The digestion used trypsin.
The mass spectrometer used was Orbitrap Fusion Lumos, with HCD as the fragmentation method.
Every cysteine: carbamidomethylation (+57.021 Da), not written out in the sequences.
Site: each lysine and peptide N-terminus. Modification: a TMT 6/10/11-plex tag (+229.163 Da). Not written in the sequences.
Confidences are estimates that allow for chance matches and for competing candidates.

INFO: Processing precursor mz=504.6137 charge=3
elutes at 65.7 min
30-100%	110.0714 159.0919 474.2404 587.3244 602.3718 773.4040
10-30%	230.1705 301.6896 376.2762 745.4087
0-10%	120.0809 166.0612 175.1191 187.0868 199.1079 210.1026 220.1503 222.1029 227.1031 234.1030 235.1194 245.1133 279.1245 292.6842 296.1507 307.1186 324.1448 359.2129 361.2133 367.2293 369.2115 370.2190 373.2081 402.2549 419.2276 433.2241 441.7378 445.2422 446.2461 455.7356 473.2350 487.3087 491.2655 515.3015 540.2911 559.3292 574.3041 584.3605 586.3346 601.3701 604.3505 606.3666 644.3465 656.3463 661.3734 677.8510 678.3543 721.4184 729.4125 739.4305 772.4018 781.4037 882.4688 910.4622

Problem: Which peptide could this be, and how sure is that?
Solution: EDIWHPEK (0.99)

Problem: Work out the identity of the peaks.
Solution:
110.0714 imm(H)
159.0919 imm(W)
199.1079 int. PE-CO
227.1031 int. PE
230.1705 whole tag
235.1194 int. HP
292.6842 y(3)-H2O(2+)
296.1507 int. WH-CO
301.6896 y(3)(2+)
324.1448 int. WH
359.2129 b(1)
361.2133 y(4)-H2O(2+)
370.2190 y(4)(2+)
376.2762 y(1)
446.2461 a(2)
455.7356 b(5)(2+)
474.2404 b(2)
487.3087 y(2)-H2O
559.3292 a(3)
584.3605 y(3)-H2O
587.3244 b(3)
602.3718 y(3)
721.4184 y(4)-H2O
739.4305 y(4)
745.4087 a(4)
773.4040 b(4)
882.4688 a(5)
910.4622 b(5)